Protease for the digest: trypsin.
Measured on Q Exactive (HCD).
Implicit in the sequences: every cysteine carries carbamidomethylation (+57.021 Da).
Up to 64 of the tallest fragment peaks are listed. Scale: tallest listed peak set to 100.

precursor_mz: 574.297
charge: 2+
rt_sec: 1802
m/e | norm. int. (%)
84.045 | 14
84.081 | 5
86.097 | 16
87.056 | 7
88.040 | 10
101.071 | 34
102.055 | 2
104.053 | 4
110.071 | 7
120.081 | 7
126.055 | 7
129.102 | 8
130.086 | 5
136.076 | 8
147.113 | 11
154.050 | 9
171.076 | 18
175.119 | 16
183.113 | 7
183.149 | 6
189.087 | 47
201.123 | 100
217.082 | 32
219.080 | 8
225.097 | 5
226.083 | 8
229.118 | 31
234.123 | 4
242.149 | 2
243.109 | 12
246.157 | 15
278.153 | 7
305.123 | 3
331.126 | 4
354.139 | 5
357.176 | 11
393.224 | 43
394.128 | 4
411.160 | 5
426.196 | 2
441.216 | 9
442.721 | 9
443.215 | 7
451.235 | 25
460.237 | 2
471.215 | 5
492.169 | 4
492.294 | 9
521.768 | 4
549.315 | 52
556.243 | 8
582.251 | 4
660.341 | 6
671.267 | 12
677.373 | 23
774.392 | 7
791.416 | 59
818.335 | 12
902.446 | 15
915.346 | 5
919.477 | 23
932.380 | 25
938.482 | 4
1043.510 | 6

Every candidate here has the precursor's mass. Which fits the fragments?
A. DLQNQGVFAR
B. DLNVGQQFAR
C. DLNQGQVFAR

A, i.e. DLQNQGVFAR. b and y ions matched to peaks: 13 for A, 7 for B and 10 for C.

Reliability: 99%
Identified fragments:
  201.123 a2
  791.416 y7
  549.315 y5
  393.224 y3
  101.071 Q immonium
  229.118 b2
  919.477 y8
  677.373 y6
  86.097 L/I immonium
  175.119 y1
  246.157 y2
  902.446 b8
  84.045 Q-NH3 immonium
  243.109 int QN
  357.176 b3
  88.040 a1
  492.294 y4
  120.081 F immonium
  774.392 y7-NH3
  87.056 N immonium
  660.341 y6-NH3
  471.215 b4
  582.251 b5-NH3
  460.237 y8++
  242.149 int LQ
Probably mixed in: SENFDDYMK, charge 2, m/z 574.73; its peaks: y1 147.113, b2 217.082, y2 278.153, b3 331.126, y3 441.216, y4 556.243, y5 671.267, y6 818.335, y7 932.380